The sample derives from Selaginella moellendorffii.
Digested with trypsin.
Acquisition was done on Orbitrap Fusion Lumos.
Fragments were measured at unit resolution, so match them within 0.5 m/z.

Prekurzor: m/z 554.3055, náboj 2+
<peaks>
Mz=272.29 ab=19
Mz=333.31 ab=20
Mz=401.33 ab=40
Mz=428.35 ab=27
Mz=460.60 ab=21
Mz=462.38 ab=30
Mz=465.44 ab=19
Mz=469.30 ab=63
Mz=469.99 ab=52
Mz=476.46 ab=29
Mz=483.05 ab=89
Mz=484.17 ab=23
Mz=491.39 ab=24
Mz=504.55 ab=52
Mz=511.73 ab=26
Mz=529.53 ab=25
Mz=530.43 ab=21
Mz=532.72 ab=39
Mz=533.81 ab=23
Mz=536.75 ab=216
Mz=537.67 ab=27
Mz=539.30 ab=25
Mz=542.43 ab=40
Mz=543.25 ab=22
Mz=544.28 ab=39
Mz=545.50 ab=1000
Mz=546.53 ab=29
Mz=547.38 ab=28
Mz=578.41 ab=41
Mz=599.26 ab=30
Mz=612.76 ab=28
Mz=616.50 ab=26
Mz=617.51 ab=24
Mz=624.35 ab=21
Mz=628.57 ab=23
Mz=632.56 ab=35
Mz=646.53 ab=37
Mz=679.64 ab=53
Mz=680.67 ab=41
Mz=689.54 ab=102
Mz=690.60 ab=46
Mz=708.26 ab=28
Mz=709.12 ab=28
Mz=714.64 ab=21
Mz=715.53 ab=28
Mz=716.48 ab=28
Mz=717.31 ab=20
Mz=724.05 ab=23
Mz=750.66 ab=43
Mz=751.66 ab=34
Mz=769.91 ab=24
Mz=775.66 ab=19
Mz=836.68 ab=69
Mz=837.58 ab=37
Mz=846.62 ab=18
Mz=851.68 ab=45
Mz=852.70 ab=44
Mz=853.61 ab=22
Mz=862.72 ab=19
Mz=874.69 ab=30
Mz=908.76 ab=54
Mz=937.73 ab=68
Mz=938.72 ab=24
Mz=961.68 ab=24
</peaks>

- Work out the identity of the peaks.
  333.31 is y3 | 462.38 is y4 | 632.56 is y6 | 689.54 is y7 | 836.68 is y8 | 937.73 is y9 | 272.29 is b3 | 476.46 is b5 | 646.53 is b7 | 775.66 is b8 | 874.69 is b9 | 961.68 is b10 | 401.33 is b4-H2O | 529.53 is b6-H2O | 628.57 is b7-H2O | 545.50 is precursor-H2O++ | 690.60 is y7 13C | 837.58 is y8 13C | 938.72 is y9 13C

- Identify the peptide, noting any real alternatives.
  GLTFGAVEVSK
Reliability: 99%